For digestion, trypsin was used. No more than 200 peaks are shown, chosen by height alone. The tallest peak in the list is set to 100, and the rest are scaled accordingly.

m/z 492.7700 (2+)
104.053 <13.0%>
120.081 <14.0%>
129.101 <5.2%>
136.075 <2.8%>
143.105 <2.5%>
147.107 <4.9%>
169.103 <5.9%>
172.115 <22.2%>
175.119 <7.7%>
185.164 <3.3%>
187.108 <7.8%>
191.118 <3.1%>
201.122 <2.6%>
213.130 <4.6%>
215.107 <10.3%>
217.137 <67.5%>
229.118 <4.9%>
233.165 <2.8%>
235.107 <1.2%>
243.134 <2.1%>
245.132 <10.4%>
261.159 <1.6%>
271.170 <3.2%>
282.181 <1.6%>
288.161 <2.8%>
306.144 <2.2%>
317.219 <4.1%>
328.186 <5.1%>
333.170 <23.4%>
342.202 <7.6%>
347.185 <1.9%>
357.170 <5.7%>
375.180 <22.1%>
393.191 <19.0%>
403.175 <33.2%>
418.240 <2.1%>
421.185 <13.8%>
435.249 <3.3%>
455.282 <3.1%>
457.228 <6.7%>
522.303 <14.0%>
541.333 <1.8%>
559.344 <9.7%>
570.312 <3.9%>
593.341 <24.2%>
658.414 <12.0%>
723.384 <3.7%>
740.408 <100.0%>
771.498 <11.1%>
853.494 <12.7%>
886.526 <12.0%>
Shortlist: {"MIFASFIR": "99%"}
Modified residues: none
Molecular formula: C47H73N11O10S
Theoretical neutral mass: 983.5263 Da
Bonds covered: 5 of 7
Precursor neutral mass: 983.525 Da
Peptide ends: one end was not made by the enzyme
Order not fixed by the main ion series: S5-I7
Peak assignments: 175.119 y1, 522.303 y4, 593.341 y5, 740.408 y6, 853.494 y7, 245.132 b2, 418.240 y3-17, 723.384 y6-17, 217.137 a2, 233.165 int IF-28, 235.107 int SF, 261.159 int IF, 306.144 int FAS, 104.053 imm M, 120.081 imm F